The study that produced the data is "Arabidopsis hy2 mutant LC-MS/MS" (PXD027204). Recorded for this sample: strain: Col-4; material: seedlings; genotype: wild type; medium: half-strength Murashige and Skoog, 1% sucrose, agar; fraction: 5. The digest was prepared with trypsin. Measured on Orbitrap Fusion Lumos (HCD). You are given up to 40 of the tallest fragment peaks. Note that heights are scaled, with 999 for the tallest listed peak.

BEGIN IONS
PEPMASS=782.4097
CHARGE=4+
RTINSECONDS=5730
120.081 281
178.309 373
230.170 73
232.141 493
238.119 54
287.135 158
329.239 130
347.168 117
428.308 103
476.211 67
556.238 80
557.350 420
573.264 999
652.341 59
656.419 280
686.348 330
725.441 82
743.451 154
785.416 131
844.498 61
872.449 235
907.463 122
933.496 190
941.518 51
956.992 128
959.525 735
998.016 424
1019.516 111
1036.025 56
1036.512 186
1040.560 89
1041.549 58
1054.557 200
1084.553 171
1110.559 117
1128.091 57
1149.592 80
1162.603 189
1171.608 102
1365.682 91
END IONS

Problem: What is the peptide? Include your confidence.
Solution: (tmt)-VVEVSTDPSAPSRPVDELFSVIPEDGR
Conf.: 99%

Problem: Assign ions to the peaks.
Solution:
- 120.08: imm F
- 230.17: whole tag
- 232.14: y2
- 287.14: y5²⁺
- 329.24: b1
- 347.17: y3
- 428.31: b2
- 476.21: y4
- 556.24: y5-NH3
- 557.35: b3
- 573.26: y5
- 652.34: PSRPVD internal
- 656.42: b4
- 686.35: y6
- 725.44: b5-H2O
- 743.45: b5
- 785.42: y7
- 844.50: b6
- 872.45: y8
- 933.50: b16²⁺
- 941.52: b7-H2O
- 956.99: y17²⁺
- 959.53: b7
- 998.02: b17²⁺
- 1019.52: y9
- 1036.03: y19²⁺
- 1054.56: b18²⁺
- 1084.55: y20²⁺
- 1128.09: b19²⁺
- 1162.60: b20-H2O²⁺
- 1171.61: b20²⁺